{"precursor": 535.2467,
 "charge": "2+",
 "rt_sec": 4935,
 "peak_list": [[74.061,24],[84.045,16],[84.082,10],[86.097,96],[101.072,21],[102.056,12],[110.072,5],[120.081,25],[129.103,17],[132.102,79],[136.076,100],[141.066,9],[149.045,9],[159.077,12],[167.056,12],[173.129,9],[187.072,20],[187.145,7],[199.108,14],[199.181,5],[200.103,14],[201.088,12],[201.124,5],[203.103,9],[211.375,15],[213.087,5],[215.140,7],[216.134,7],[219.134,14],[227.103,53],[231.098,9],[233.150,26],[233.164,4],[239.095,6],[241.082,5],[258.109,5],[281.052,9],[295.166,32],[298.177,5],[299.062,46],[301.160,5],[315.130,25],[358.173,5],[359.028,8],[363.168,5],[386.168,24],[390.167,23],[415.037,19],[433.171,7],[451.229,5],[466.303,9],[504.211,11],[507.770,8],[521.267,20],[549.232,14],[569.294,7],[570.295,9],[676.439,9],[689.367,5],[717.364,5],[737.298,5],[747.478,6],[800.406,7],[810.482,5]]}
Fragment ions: y1 = 132.10, y2 = 295.17, y4 = 521.27, b2 = 187.07, b3 = 315.13, b4 = 386.17, b5 = 549.23, a2 = 159.08, a4 = 358.17, int PE-28 = 199.11, int QA = 200.10, int PE = 227.10, int EQ = 258.11, int QAY = 363.17, int YPE = 390.17, immonium E-18 = 84.05, immonium L/I = 86.10, immonium Q = 101.07, immonium E = 102.06, immonium Y = 136.08
Leading candidate: GEQAYPEYL (prob. 99%)
Theoretical neutral mass: 1068.4764 Da
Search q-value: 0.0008
Order not shown by the fragments: G1-E2, P6-E7

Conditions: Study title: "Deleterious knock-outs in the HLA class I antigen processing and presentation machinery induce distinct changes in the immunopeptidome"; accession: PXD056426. Organism of origin: Homo sapiens. Prep note: protease digestion skipped. Tandem mass spectra were obtained on Q Exactive HF by means of HCD fragmentation.